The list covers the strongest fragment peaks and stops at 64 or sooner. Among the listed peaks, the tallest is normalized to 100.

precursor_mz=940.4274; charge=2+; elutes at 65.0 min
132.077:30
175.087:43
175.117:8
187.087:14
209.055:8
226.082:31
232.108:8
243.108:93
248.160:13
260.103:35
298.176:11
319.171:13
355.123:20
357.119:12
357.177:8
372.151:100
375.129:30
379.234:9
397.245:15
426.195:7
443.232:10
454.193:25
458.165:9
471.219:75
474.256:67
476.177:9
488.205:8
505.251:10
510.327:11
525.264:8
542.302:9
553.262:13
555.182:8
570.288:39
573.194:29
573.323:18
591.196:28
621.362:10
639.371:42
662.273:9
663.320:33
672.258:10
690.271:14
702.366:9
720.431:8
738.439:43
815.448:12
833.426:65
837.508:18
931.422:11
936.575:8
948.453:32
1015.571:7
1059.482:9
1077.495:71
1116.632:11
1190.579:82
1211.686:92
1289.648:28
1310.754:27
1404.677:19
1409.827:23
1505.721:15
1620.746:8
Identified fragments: 1190.58 -> y11, 1077.50 -> y10, 833.43 -> y8, 175.09 -> a1, 260.10 -> b2, 663.32 -> y6, 948.45 -> y9, 375.13 -> b3, 573.19 -> b5-H2O, 1289.65 -> y12, 1404.68 -> y13, 1505.72 -> y14, 690.27 -> b6, 319.17 -> y3, 357.12 -> b3-H2O, 931.42 -> p-H2O²⁺, 672.26 -> b6-H2O, 505.25 -> y4, 662.27 -> a6, 476.18 -> b4, 458.17 -> b4-H2O, 1059.48 -> y10-H2O, 175.12 -> y1, 232.11 -> a2, 1620.75 -> y15
ID: W[Oxidation]GDTDVIEDGIGTWGSR (prob. 65%)
Observed mass: 1878.840 Da

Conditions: Experimental condition: organism: Metallosphaera javensis and Candidatus Micrarchaeota ARM-1; material: whole cells; treatment: co-culture with symbiont ARM-1. The proteins underwent trypsin digestion. Mass spectrometer: Orbitrap Exploris 480. Fragmentation method: HCD.